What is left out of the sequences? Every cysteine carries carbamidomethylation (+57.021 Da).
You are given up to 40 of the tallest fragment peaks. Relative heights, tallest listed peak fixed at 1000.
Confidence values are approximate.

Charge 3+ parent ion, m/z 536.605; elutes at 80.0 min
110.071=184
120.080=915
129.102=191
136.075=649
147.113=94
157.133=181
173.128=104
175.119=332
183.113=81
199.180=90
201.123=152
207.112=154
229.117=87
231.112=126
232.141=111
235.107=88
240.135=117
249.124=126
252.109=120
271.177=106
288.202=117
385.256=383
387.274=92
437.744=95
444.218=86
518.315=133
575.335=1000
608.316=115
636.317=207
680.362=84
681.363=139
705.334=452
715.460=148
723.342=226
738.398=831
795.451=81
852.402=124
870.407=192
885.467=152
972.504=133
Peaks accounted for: y1 +R 175.119, y2 +I 288.202, y3 +V 387.274, y4 +M 518.315, y5 +G 575.335, y6 +Y 738.398, y7 +F 885.467, y8 +S 972.504, b2 +HN 252.109, b6 636.317, b7 +S 723.342, b8 +F 870.407, y2-NH3 271.177, b7-H2O 705.334, b8-H2O 852.402, a6 608.316, internal-LD-CO 201.123, internal-SF-CO 207.112, internal-LD 229.117, internal-SF 235.107, imm H 110.071, imm F 120.080, imm Y 136.075
Putative peptide: HNLDGVSFYGMVIR
Chance of being right: 0.99
Modified residues: none
Molecular formula: C72H110N20O20S
Monoisotopic mass: 1606.7926 Da
Protein match: RNA recognition motif-containing protein (TGME49_240710, S8FAJ1)
Protein positions: 242-255
Precursor neutral mass: 1606.793 Da
Order not fixed by the main ion series: H1-N2, L3-V6

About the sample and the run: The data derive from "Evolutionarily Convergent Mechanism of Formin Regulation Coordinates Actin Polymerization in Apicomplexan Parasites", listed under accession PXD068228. Organism(s): Toxoplasma gondii ME49. Experimental condition: strain: ME49; extract: in-gel tryptic digest. The digestion used trypsin. The instrument used was Orbitrap Eclipse.